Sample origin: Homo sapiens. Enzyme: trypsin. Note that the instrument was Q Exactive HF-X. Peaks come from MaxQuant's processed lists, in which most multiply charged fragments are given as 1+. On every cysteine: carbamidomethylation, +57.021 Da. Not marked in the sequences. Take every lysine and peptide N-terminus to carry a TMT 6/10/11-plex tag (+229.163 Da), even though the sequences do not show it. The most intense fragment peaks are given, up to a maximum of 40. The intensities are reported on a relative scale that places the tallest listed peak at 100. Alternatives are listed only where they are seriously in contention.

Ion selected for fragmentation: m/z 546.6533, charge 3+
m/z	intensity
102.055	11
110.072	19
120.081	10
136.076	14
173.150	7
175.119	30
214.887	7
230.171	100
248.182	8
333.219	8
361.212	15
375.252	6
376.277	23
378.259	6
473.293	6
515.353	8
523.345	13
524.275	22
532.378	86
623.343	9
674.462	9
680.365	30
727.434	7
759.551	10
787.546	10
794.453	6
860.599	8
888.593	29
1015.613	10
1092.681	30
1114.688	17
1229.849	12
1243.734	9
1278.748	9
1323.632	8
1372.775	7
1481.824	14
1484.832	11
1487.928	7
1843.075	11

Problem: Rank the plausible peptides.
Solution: MYVGLTPDKR
Est. probability: 99%

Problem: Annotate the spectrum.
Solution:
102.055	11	unknown
110.072	19	unknown
120.081	10	unknown
136.076	14	imm. Y
173.150	7	unknown
175.119	30	y1
214.887	7	unknown
230.171	100	tag ion
248.182	8	unknown
333.219	8	a1
361.212	15	b1
375.252	6	unknown
376.277	23	unknown
378.259	6	unknown
473.293	6	unknown
515.353	8	y2-NH3
523.345	13	unknown
524.275	22	b2
532.378	86	y2
623.343	9	b3
674.462	9	unknown
680.365	30	b4
727.434	7	y4-NH3
759.551	10	unknown
787.546	10	unknown
794.453	6	unknown
860.599	8	unknown
888.593	29	unknown
1015.613	10	y7
1092.681	30	unknown
1114.688	17	y8
1229.849	12	unknown
1243.734	9	unknown
1278.748	9	unknown
1323.632	8	unknown
1372.775	7	unknown
1481.824	14	unknown
1484.832	11	unknown
1487.928	7	unknown
1843.075	11	unknown

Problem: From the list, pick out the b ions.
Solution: b1, b2, b3 and b4.

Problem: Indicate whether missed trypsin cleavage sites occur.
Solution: 1, C-terminal to K9.

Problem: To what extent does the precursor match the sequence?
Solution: The mass error is +0.3 ppm, as the calculated m/z is 546.6532.

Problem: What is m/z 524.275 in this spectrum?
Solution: Assignment for m/z 524.275: b2, i.e. the first 2 residues (MY), charge 1+.